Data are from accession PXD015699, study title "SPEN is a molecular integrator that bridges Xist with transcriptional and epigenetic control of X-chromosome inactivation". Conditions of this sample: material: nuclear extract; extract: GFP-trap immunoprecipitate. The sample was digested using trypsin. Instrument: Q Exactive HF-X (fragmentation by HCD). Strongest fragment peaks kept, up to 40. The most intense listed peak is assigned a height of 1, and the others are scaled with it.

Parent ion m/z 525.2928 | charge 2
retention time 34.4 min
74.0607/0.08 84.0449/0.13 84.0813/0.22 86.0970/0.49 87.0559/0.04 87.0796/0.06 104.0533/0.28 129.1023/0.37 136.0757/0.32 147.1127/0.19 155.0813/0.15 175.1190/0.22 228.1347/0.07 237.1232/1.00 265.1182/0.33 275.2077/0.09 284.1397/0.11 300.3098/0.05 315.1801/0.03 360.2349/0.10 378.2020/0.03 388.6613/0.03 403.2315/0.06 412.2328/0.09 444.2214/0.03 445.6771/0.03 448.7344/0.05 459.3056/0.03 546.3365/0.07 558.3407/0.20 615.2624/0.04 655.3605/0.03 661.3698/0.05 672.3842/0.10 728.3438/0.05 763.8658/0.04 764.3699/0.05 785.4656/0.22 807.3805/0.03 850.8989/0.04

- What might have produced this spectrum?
  TYLNPWKK (prob. 99%)

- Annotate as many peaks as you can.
  147.1127  y1
275.2077  y2
558.3407  y4
672.3842  y5
785.4656  y6
265.1182  b2
378.2020  b3
129.1023  y1-H2O
655.3605  y5-NH3
74.0607  a1
237.1232  a2
228.1347  int. LN
284.1397  int. PW
315.1801  int. WK
412.2328  int. PWK
84.0813  immonium K-NH3
86.0970  immonium L/I
87.0559  immonium N
136.0757  immonium Y

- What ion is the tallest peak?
  At m/z 237.1232: a2, corresponding to the first 2 residues (TY), charge 1+, minus CO.

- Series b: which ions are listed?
  b2 and b3.

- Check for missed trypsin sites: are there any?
  Cleavage was missed after K7, for a total of 1.

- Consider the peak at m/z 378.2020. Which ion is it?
  The peak at m/z 378.2020 is assigned to b3, which represents the first 3 residues (TYL), charge 1+.